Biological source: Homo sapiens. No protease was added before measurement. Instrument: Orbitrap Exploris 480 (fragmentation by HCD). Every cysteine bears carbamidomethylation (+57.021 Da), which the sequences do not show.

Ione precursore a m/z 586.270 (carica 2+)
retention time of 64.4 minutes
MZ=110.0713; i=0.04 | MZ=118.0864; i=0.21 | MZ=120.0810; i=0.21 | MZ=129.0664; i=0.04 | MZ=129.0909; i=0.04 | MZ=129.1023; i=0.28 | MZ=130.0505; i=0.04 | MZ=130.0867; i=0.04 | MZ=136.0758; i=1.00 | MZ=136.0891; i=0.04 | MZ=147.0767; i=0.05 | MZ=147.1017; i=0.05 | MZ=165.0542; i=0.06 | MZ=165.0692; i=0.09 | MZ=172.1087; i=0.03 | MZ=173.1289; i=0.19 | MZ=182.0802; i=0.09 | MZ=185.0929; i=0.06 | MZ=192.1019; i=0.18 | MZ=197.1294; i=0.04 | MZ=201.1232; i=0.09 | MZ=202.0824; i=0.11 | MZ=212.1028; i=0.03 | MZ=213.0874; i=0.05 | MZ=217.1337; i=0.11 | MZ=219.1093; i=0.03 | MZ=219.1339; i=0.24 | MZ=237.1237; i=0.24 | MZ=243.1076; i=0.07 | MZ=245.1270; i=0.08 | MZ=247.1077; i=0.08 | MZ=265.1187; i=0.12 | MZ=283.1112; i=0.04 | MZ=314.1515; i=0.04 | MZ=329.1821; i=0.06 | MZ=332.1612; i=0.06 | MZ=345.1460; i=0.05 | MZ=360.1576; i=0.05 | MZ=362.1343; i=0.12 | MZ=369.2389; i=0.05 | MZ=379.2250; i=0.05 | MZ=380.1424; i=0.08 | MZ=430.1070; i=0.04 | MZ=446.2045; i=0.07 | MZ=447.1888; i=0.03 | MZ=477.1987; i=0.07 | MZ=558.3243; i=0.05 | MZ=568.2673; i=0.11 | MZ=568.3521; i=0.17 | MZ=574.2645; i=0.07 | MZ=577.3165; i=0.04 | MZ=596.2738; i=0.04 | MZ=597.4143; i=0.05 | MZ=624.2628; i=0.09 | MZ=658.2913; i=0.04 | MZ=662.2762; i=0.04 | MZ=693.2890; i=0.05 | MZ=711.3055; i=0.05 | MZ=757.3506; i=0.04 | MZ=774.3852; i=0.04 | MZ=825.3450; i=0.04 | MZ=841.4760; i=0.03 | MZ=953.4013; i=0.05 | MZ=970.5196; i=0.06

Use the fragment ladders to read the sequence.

The uncharged mass of the precursor at m/z 586.270 (2+) is 1170.525 Da.

The b-ion series, read from the N-terminus, with a start of 1.007 (one proton):
b2 265.1187: +264.1114 = tentatively T + Y, order unknown
b3 380.1424: +115.0237 = D
b4 477.1987: +97.0563 = P
b5 624.2628: +147.0641 = F
b6 711.3055: +87.0427 = S
b7 825.3450: +114.0395 = N
b8 953.4013: +128.0563 = Q
Difference between MH+ less water and the last b ion: 200.12 = tentatively L/I + S, or T + V, order unknown

Result: {264.1114}DPFSNQ{200.12}, incomplete where a mass is shown.

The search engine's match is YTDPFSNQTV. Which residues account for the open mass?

Gap 264.1114 -> YT (264.111)
Gap 200.12 -> TV (200.116)
Calculated mass 1170.519 Da; observed 1170.525 Da.

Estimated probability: 0.99
Ions assigned: y1 = 118.09 | F immonium = 120.08 | Y immonium = 136.08 | int(DP-CO) = 185.09 | y2-H2O = 201.12 | int(SN) = 202.08 | int(DP) = 213.09 | int(PF-CO) = 217.13 | y2 = 219.13 | a2 = 237.12 | int(NQ) = 243.11 | int(PF) = 245.13 | b2-H2O = 247.11 | b2 = 265.12 | int(PFS-H2O) = 314.15 | y3-H2O = 329.18 | int(PFS) = 332.16 | int(DPF) = 360.16 | b3-H2O = 362.13 | b3 = 380.14 | int(PFSN) = 446.20 | int(DPFS) = 447.19 | b4 = 477.20 | int(PFSNQ) = 574.26 | a5 = 596.27 | b5 = 624.26 | b6-H2O = 693.29 | b6 = 711.31 | y7-H2O = 774.39 | b7 = 825.35 | b8 = 953.40